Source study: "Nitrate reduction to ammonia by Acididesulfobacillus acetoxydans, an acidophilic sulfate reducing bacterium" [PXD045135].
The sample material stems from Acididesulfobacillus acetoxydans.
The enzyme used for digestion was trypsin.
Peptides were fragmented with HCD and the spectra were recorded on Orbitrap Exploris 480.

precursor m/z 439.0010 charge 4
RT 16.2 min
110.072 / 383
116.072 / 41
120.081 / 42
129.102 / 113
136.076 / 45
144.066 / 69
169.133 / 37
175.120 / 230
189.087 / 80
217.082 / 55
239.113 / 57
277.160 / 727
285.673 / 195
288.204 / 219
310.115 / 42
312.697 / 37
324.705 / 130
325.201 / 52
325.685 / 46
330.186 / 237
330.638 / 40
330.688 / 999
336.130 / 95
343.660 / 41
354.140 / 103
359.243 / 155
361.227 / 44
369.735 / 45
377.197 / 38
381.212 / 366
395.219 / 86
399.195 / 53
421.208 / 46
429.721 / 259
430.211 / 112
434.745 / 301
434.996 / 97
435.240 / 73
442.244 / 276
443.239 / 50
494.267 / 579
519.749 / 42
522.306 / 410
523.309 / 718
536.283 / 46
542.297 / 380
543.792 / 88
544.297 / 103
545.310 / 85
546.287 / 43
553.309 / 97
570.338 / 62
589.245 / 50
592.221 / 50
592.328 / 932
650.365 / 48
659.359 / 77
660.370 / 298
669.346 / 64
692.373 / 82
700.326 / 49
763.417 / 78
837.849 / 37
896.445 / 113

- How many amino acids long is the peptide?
  Residues: 15.

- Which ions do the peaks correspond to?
  175.12: y1
277.16: b5-NH3++
285.67: b5++
288.20: y2
325.20: b3-NH3
325.69: b6-NH3++
395.22: y10+++
434.75: prec-NH3++++
435.00: prec-NH3++++ isotope
442.24: internal-GRLD
494.27: y8++
542.30: y14+++
546.29: y4
553.31: b5-NH3
570.34: b5
592.33: y10++
650.37: b6-NH3

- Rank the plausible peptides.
  KGRLDPVIGRDEEIR - 0.99

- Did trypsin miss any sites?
  The sequence shows 3: after K1, R3 and R10.